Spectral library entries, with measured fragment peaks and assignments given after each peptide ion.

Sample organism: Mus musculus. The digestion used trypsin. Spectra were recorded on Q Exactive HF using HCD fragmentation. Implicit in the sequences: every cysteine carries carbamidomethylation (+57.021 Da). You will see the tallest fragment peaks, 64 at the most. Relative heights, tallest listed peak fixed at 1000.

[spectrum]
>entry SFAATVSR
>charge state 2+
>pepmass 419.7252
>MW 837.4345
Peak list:
  (110.072, 141)
  (112.087, 35) Imm-R-NH3
  (115.087, 44)
  (116.071, 34)
  (120.081, 354) Imm-F
  (129.066, 40)
  (129.103, 285)
  (130.087, 118)
  (133.043, 29)
  (136.076, 319)
  (144.081, 66)
  (147.113, 159)
  (155.082, 35) internal-AT-H2O
  (155.118, 34)
  (158.093, 81) y1-NH3
  (162.091, 115)
  (166.054, 63)
  (167.082, 30)
  (167.093, 30)
  (168.049, 31)
  (169.133, 30)
  (173.092, 29) internal-AT
  (175.119, 293) y1
  (181.097, 46)
  (182.129, 37)
  (183.113, 39) internal-TV-H2O
  (183.149, 38)
  (186.124, 39)
  (187.144, 105)
  (195.077, 43)
  (197.128, 30)
  (201.087, 30)
  (201.124, 51) internal-TV
  (204.134, 147)
  (207.113, 1000) a2
  (212.103, 52)
  (215.139, 38)
  (225.098, 75)
  (226.119, 56) internal-AAT-H2O
  (226.155, 58)
  (229.130, 29)
  (235.108, 210) b2
  (240.134, 31)
  (244.129, 55) internal-AAT
  (245.125, 73) y2-NH3
  (246.127, 208)
  (246.156, 38)
  (249.160, 28)
  (258.145, 28)
  (262.151, 39) y2
  (274.122, 31)
  (288.203, 39)
  (306.145, 54) b3
  (317.219, 68)
  (344.120, 33)
  (344.193, 36) y3-NH3
  (361.220, 54) y3
  (369.177, 35)
  (462.267, 114) y4
  (472.277, 43)
  (480.282, 30)
  (533.305, 222) y5
  (586.332, 69) y6-H2O
  (604.342, 503) y6
Assignment confidence: firm

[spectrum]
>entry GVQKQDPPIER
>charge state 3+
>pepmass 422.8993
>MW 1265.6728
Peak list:
  (110.072, 76)
  (116.071, 50)
  (120.081, 82)
  (129.066, 45)
  (129.103, 1000) a2
  (130.087, 202)
  (133.061, 86)
  (136.076, 104)
  (147.113, 296)
  (157.097, 66) b2
  (158.093, 44) y1-NH3
  (159.113, 96)
  (171.149, 71)
  (173.129, 48)
  (175.119, 368) y1
  (181.061, 31)
  (183.149, 62) internal-PI-CO
  (199.108, 34)
  (209.056, 31)
  (209.092, 32)
  (211.144, 33) internal-PI
  (215.139, 52) internal-IE-CO
  (222.124, 54)
  (226.082, 67)
  (226.119, 44)
  (227.066, 36)
  (239.150, 112)
  (240.135, 112)
  (243.134, 30) internal-IE
  (244.093, 120) internal-QD
  (244.166, 34)
  (244.627, 33)
  (249.124, 98)
  (249.160, 103)
  (255.145, 48)
  (257.161, 44) a3
  (257.653, 41) y4++
  (258.145, 62)
  (272.172, 59)
  (274.188, 139)
  (275.208, 32)
  (276.156, 39)
  (277.119, 40)
  (285.156, 35) b3
  (304.162, 50) y2
  (306.179, 43) y5++
  (310.176, 52)
  (359.204, 102)
  (372.188, 45) internal-KQD
  (391.194, 33)
  (417.246, 99) y3
  (472.289, 100)
  (482.237, 66)
  (483.219, 60)
  (488.247, 196)
  (497.273, 43) y4-NH3
  (500.247, 42) internal-QKQD
  (514.299, 422) y4
  (571.346, 124)
  (601.332, 164)
  (603.308, 33)
  (611.352, 466) y5
  (620.264, 66)
  (656.338, 74) b6
Assignment confidence: firm

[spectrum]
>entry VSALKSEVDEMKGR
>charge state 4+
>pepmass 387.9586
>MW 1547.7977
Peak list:
  (110.072, 106)
  (120.081, 101)
  (129.103, 433)
  (130.065, 43)
  (130.087, 107)
  (131.082, 72)
  (133.086, 1000)
  (136.076, 60)
  (141.102, 61)
  (143.118, 164)
  (147.113, 149)
  (157.134, 132)
  (158.093, 81) y1-NH3
  (159.077, 43)
  (159.092, 44)
  (159.113, 312) a2
  (169.097, 123) b2-H2O
  (171.113, 64)
  (173.129, 51)
  (175.119, 299) y1
  (177.112, 380)
  (185.129, 46)
  (185.165, 367)
  (187.087, 39)
  (187.108, 172) b2
  (201.124, 112)
  (204.135, 39)
  (213.160, 60)
  (216.135, 72)
  (217.082, 42)
  (221.139, 64)
  (232.141, 50) y2
  (234.145, 297)
  (240.135, 118) b3-H2O
  (242.093, 39)
  (242.150, 146)
  (244.166, 73)
  (246.156, 57)
  (258.145, 96) b3
  (283.176, 63)
  (311.172, 95)
  (327.202, 74)
  (327.240, 46)
  (329.182, 136)
  (347.229, 69)
  (360.236, 41) y3
  (371.228, 547) b4
  (375.146, 46)
  (392.172, 52)
  (404.226, 92)
  (404.251, 270)
  (414.272, 51)
  (432.257, 186)
  (442.266, 50)
  (491.277, 39) y4
  (517.336, 197)
  (530.305, 49)
  (562.278, 678)
  (588.373, 419)
  (604.342, 118)
  (657.394, 59)
  (661.346, 109)
  (675.405, 694)
  (735.348, 45) y6
Assignment confidence: firm

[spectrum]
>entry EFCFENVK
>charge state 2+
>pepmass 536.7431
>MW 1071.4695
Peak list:
  (110.072, 103)
  (116.017, 61)
  (120.081, 1000) Imm-F
  (129.103, 642) y1-H2O
  (130.087, 230) y1-NH3
  (133.043, 445) Imm-C(cam)
  (136.076, 160)
  (141.102, 81)
  (147.113, 281) y1
  (155.082, 33)
  (157.134, 35)
  (158.092, 54)
  (159.092, 36)
  (165.102, 48)
  (167.082, 43)
  (169.097, 60)
  (175.087, 78)
  (175.119, 136)
  (183.149, 41)
  (185.165, 34)
  (186.092, 143)
  (186.124, 128)
  (197.129, 43)
  (204.102, 50)
  (204.135, 96)
  (209.104, 87)
  (212.103, 84)
  (213.087, 54)
  (214.119, 32)
  (217.082, 40)
  (226.083, 59)
  (231.113, 491)
  (240.134, 36)
  (244.093, 106)
  (246.182, 106) y2
  (249.124, 335) a2
  (258.145, 58)
  (259.108, 123) b2-H2O
  (263.085, 87)
  (276.065, 33)
  (277.119, 147) b2
  (280.112, 194)
  (297.156, 43)
  (303.307, 32)
  (306.160, 39)
  (308.107, 132)
  (308.172, 68)
  (343.198, 53) y3-NH3
  (360.224, 138) y3
  (390.215, 35)
  (391.162, 177) internal-FEN
  (419.139, 123) b3-H2O
  (421.255, 38)
  (437.149, 117) b3
  (454.229, 36)
  (456.293, 137)
  (462.236, 44)
  (471.256, 127) y4-H2O
  (489.267, 134) y4
  (506.171, 37)
  (516.295, 77)
  (551.193, 71) internal-CFEN
  (636.336, 240) y5
  (796.369, 93) y6
Assignment confidence: firm

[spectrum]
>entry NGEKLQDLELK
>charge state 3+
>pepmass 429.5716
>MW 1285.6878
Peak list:
  (110.072, 147)
  (120.081, 138)
  (129.103, 1000) y1-H2O
  (130.050, 43)
  (130.087, 377) y1-NH3
  (136.076, 313)
  (143.118, 57)
  (147.113, 480) y1
  (155.046, 61) b2-NH3
  (157.134, 52)
  (166.098, 47)
  (173.129, 78)
  (175.119, 160)
  (183.113, 43)
  (185.093, 44)
  (185.129, 63)
  (187.145, 97)
  (197.129, 78)
  (199.181, 178)
  (200.140, 45)
  (201.124, 187)
  (204.135, 44)
  (215.139, 153)
  (218.150, 60)
  (227.067, 45)
  (227.176, 57)
  (229.119, 103)
  (235.119, 107)
  (240.135, 96)
  (242.187, 71) y2-H2O
  (243.134, 90)
  (260.197, 464) y2
  (267.062, 73)
  (288.203, 64)
  (306.157, 42)
  (308.125, 67)
  (335.135, 87)
  (340.151, 51) internal-DLE-H2O
  (342.018, 56)
  (353.146, 175)
  (357.178, 51) internal-LQD
  (358.161, 118) internal-DLE
  (359.029, 78)
  (360.029, 146)
  (371.230, 316) y3-H2O
  (377.146, 41)
  (389.240, 135) y3
  (395.157, 99)
  (397.749, 60)
  (418.267, 75)
  (466.230, 68)
  (484.324, 50)
  (490.230, 44)
  (502.325, 130) y4
  (503.295, 60)
  (525.269, 52) b5-NH3
  (581.379, 47)
  (601.405, 91)
  (617.352, 177) y5
  (644.375, 74)
  (727.402, 43) y6-H2O
  (728.383, 84) y6-NH3
  (745.409, 59) y6
  (858.495, 98) y7
Assignment confidence: firm